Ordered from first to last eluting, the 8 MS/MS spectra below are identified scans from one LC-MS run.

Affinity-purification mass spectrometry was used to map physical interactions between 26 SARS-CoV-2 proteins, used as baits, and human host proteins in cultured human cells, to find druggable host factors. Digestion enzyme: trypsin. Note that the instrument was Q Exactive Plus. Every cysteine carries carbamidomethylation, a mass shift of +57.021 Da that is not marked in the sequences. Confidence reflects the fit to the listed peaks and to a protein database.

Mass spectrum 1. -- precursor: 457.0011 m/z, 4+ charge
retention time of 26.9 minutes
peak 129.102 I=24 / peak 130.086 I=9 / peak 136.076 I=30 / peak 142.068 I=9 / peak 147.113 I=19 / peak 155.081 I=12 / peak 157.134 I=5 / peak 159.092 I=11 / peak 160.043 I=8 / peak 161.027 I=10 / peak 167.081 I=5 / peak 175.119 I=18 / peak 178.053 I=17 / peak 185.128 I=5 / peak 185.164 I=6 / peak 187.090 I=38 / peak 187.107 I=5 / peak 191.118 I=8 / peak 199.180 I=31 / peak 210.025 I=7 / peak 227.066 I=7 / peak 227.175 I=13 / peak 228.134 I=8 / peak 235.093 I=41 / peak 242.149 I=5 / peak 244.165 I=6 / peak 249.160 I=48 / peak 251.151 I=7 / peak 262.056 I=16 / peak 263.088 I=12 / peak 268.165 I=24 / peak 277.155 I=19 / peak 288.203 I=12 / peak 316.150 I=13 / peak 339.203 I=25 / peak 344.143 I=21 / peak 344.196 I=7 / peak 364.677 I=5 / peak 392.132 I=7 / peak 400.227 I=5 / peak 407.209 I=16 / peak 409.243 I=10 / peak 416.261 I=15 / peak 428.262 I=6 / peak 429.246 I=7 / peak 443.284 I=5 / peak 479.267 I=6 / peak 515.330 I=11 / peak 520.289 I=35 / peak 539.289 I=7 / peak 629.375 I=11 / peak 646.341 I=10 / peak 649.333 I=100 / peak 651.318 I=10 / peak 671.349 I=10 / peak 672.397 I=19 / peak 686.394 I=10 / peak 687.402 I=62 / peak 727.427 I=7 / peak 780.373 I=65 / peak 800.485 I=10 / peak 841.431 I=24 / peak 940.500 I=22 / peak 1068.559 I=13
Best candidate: KSNHNFLVQAGNVQLR
ID confidence: 0.90
Close rivals: nothing close
Elemental formula: C79H129N27O23
Monoisotopic mass: 1823.9755 Da
Backbone bonds with an ion: 10 of 15
Annotation: y(1) at 175.119; y(2) at 288.203; y(3) at 416.261; y(4) at 515.330; y(5) at 629.375; y(6) at 686.394; b(6)^2+ at 364.677; b(7) at 841.431; b(8) at 940.500; b(9) at 1068.559

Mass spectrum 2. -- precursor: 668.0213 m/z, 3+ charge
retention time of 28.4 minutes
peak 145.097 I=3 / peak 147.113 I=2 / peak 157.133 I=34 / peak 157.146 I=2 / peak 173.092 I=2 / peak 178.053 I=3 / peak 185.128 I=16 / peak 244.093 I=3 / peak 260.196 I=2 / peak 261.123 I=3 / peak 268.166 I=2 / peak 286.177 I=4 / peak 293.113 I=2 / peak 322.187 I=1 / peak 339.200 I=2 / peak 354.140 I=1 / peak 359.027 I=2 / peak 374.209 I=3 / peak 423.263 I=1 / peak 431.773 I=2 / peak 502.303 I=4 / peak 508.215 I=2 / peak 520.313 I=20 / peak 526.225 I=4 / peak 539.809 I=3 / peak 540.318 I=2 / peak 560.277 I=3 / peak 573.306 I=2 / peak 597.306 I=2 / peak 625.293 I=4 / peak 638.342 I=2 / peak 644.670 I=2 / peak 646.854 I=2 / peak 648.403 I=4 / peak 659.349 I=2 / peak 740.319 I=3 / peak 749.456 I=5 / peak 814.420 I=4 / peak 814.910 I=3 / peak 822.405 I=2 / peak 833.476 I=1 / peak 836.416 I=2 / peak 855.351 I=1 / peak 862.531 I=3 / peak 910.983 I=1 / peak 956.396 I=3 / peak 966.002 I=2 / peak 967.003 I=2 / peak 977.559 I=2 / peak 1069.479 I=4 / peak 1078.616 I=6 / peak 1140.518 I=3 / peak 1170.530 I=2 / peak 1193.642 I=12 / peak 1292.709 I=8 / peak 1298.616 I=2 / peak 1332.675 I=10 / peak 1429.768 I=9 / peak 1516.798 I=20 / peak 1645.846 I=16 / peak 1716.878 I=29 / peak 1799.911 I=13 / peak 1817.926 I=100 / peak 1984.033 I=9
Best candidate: ALTAESHVDTDLTKPYIK
ID confidence: 0.99
Close rivals: nothing close
Elemental formula: C89H144N22O30
Monoisotopic mass: 2001.0419 Da
Backbone bonds with an ion: 17 of 17
Annotation: y(1) at 147.113; y(2) at 260.196; y(3) at 423.263; y(4) at 520.313; y(5) at 648.403; y(6) at 749.456; y(7) at 862.531; y(7)^2+ at 431.773; y(8) at 977.559; y(9) at 1078.616; y(9)^2+ at 539.809; y(10) at 1193.642; y(11) at 1292.709; y(11)^2+ at 646.854; y(12) at 1429.768; y(13) at 1516.798; y(14) at 1645.846; y(15) at 1716.878; y(16) at 1817.926; y(17)^2+ at 966.002; b(2) at 185.128; b(3) at 286.177; b(11) at 1140.518; y(4)-H2O at 502.303; y(11)-NH3^2+ at 638.342; y(14)-H2O^2+ at 814.420; y(14)-NH3^2+ at 814.910; y(16)-H2O at 1799.911; b(3)-H2O at 268.166; b(4)-H2O at 339.200; a(2) at 157.133; TA-CO internal at 145.097; TA internal at 173.092; PY internal at 261.123; ESH internal at 354.140; PYI internal at 374.209

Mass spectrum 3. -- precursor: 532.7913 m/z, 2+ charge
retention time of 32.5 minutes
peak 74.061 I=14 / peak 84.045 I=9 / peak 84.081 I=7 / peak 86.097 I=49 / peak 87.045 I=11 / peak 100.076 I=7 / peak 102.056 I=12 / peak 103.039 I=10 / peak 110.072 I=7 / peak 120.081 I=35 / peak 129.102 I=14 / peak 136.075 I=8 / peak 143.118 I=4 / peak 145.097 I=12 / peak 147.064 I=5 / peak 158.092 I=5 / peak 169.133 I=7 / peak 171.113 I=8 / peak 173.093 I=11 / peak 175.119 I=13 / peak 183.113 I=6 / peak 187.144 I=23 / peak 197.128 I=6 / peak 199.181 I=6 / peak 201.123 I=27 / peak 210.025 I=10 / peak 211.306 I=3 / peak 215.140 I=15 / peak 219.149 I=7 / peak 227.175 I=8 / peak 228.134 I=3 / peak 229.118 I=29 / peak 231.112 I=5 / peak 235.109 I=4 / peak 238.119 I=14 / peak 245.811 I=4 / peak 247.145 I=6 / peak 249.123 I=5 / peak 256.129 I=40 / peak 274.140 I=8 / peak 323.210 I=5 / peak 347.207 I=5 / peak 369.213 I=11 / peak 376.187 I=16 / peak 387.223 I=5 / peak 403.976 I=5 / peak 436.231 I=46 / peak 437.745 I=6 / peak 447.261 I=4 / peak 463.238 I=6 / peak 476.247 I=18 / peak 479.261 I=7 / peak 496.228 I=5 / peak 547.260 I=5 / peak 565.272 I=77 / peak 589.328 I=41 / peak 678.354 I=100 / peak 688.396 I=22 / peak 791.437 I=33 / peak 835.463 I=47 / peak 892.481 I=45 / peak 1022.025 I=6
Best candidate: ATTLLEGGFR
ID confidence: 0.99
Close rivals: nothing close
Elemental formula: C47H77N13O15
Monoisotopic mass: 1063.5662 Da
Backbone bonds with an ion: 6 of 9
Annotation: y(1) at 175.119; y(4) at 436.231; y(5) at 565.272; y(6) at 678.354; y(7) at 791.437; y(8) at 892.481; b(2) at 173.093; b(3) at 274.140; b(4) at 387.223; y(1)-NH3 at 158.092; y(5)-H2O at 547.260; y(8)-H2O^2+ at 437.745; b(3)-H2O at 256.129; b(4)-H2O at 369.213; a(2) at 145.097; TL-CO internal at 187.144; TL-H2O internal at 197.128; LL-CO internal at 199.181; TL internal at 215.140; LL internal at 227.175; imm(T) at 74.061; imm(E-H2O) at 84.045; imm(L/I) at 86.097; imm(E) at 102.056; imm(F) at 120.081

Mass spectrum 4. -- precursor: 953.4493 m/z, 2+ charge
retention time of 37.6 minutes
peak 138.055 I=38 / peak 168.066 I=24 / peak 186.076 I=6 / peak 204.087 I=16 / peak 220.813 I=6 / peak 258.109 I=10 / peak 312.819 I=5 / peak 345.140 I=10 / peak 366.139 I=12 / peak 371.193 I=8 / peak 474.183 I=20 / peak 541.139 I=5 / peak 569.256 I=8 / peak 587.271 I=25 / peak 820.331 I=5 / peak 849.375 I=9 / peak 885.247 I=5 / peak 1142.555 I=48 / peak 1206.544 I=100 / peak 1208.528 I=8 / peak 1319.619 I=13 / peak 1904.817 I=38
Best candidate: SEQEIIPLM[Oxidation]PTEEMSR
ID confidence: 0.85
Close rivals: none of these (confidence 0.15)
Elemental formula: C79H132N20O30S2
Monoisotopic mass: 1904.8860 Da
Backbone bonds with an ion: 5 of 15
Annotation: y(7) at 849.375; y(10) at 1206.544; y(11) at 1319.619; b(3) at 345.140; b(4) at 474.183; b(5) at 587.271; y(10)-CH4SO at 1142.555; b(5)-H2O at 569.256; EQ internal at 258.109; QEI internal at 371.193

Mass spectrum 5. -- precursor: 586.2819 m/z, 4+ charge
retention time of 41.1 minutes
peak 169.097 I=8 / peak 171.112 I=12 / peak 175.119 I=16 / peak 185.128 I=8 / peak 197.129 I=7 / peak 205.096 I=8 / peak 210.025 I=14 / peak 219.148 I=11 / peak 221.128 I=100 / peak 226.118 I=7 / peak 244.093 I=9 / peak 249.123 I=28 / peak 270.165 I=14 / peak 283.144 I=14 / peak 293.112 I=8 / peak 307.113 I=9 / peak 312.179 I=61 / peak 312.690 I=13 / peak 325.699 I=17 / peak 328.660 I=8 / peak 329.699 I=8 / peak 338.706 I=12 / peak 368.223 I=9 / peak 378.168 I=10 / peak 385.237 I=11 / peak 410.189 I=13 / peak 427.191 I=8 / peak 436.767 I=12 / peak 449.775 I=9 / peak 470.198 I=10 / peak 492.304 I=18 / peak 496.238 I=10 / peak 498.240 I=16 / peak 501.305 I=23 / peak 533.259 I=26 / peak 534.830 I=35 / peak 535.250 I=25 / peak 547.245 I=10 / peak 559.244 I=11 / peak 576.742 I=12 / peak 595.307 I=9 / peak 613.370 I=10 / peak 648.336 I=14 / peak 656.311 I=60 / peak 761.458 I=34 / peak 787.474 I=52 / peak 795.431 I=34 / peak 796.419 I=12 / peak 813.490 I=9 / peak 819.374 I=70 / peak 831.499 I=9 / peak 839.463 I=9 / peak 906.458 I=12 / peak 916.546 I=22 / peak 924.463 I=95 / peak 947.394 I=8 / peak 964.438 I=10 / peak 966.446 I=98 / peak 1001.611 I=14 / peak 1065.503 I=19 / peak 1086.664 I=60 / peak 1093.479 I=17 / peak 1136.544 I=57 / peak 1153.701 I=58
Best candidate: NKYELSDNELAVFYSAADHR
ID confidence: 0.99
Close rivals: nothing close
Elemental formula: C103H152N28O35
Monoisotopic mass: 2341.0975 Da
Backbone bonds with an ion: 12 of 19
Annotation: y(1) at 175.119; y(2) at 312.179; y(4) at 498.240; y(6) at 656.311; y(6)^2+ at 328.660; y(7) at 819.374; y(7)^2+ at 410.189; y(8) at 966.446; y(9) at 1065.503; y(9)^2+ at 533.259; y(10) at 1136.544; b(4) at 535.250; b(5) at 648.336; b(8) at 964.438; b(9) at 1093.479; b(9)^2+ at 547.245; b(2)-NH3 at 226.118

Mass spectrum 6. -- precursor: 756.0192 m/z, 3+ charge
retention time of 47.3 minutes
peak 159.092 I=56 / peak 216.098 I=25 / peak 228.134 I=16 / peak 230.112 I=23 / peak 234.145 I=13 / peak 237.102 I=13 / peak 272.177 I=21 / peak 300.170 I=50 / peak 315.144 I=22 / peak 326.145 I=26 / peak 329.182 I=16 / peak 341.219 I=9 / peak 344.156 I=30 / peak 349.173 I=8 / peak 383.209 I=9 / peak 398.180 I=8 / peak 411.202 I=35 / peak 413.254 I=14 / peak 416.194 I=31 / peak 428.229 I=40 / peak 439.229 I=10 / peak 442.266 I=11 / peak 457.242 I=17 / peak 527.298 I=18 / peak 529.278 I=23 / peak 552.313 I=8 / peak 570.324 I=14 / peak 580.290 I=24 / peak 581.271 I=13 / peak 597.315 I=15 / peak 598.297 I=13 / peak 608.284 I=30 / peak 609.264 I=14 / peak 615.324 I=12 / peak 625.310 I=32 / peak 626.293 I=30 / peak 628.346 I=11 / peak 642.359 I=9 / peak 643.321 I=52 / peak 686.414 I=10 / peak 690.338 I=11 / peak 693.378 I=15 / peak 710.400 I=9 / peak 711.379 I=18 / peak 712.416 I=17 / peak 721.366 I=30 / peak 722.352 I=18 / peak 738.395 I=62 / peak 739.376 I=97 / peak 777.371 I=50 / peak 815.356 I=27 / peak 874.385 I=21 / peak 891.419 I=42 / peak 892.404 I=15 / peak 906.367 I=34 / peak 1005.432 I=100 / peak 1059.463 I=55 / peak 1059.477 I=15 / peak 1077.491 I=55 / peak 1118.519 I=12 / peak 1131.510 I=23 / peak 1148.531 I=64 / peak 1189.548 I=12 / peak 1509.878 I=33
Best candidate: LPDDFTGCVIAWNSNNLDSK
ID confidence: 0.90
Close rivals: nothing close
Elemental formula: C98H148N26O34S
Monoisotopic mass: 2265.0372 Da
Backbone bonds with an ion: 9 of 19
Annotation: y(2) at 234.145; y(3) at 349.173; y(6) at 690.338; y(7) at 777.371; y(8) at 891.419; y(9) at 1077.491; y(10) at 1148.531; b(8) at 906.367; b(9) at 1005.432; b(10) at 1118.519; b(11) at 1189.548; y(8)-NH3 at 874.385; y(9)-H2O at 1059.477; y(10)-NH3 at 1131.510; imm(W) at 159.092

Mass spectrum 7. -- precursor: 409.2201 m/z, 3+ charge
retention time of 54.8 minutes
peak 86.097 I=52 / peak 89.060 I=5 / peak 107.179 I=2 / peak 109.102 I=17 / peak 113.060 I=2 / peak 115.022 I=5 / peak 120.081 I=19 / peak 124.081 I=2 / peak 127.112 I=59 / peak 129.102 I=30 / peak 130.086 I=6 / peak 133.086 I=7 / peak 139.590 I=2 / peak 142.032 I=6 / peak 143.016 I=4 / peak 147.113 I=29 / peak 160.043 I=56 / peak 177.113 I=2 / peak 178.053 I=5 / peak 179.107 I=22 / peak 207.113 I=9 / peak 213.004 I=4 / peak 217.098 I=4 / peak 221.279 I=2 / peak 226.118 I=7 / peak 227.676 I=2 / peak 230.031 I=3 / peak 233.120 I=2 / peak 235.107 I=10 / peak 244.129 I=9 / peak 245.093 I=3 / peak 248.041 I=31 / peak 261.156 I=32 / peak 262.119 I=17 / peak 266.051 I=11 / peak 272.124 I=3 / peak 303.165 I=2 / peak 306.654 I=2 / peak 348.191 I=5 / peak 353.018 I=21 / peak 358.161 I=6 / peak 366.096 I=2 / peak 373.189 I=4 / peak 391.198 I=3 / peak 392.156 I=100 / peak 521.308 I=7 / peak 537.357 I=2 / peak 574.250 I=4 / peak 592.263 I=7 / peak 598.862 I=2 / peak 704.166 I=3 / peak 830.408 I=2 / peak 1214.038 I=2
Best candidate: SFIEDLLFNK
ID confidence: 0.99
Close rivals: nothing close
Elemental formula: C58H88N12O17
Monoisotopic mass: 1224.6390 Da
Backbone bonds with an ion: 6 of 9
Annotation: y(1) at 147.113; y(2) at 261.156; y(4) at 521.308; b(2) at 235.107; b(3) at 348.191; b(5) at 592.263; y(1)-H2O at 129.102; y(1)-NH3 at 130.086; y(2)-NH3 at 244.129; y(3)-NH3 at 391.198; b(2)-H2O at 217.098; b(5)-H2O at 574.250; a(2) at 207.113; IED internal at 358.161; imm(L/I) at 86.097; imm(F) at 120.081

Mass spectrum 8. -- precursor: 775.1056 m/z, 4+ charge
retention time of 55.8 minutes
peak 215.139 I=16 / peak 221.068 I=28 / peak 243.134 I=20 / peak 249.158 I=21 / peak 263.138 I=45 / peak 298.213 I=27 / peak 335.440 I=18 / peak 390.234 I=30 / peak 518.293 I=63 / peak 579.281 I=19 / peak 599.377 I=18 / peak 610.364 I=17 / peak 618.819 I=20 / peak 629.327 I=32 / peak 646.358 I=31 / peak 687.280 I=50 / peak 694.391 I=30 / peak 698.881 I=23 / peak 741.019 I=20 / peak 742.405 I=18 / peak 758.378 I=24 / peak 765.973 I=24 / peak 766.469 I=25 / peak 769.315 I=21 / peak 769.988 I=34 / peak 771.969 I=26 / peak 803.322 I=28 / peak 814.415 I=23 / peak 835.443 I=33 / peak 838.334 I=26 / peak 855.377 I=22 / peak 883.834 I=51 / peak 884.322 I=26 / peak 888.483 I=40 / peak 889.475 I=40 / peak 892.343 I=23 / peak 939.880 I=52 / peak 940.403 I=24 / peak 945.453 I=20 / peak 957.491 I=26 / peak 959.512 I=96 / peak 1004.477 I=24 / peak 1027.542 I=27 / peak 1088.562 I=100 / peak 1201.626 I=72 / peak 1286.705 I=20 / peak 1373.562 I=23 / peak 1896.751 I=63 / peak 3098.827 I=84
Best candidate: LNDACCGTAHSSVYCSILEALEQGASGVK
ID confidence: 0.90
Close rivals: nothing close
Elemental formula: C127H205N37O47S3
Monoisotopic mass: 3096.3951 Da
Backbone bonds with an ion: 9 of 28
Annotation: y(4) at 390.234; y(6) at 518.293; y(7) at 646.358; y(9) at 888.483; y(10) at 959.512; y(11) at 1088.562; y(12) at 1201.626; b(8) at 892.343; b(13) at 1373.562; b(13)^2+ at 687.280; b(17) at 1896.751; y(7)-NH3 at 629.327; y(8)-NH3 at 758.378; b(16)-NH3^2+ at 883.834; b(17)-H2O^2+ at 939.880; LE-CO internal at 215.139; LE internal at 243.134; VY internal at 263.138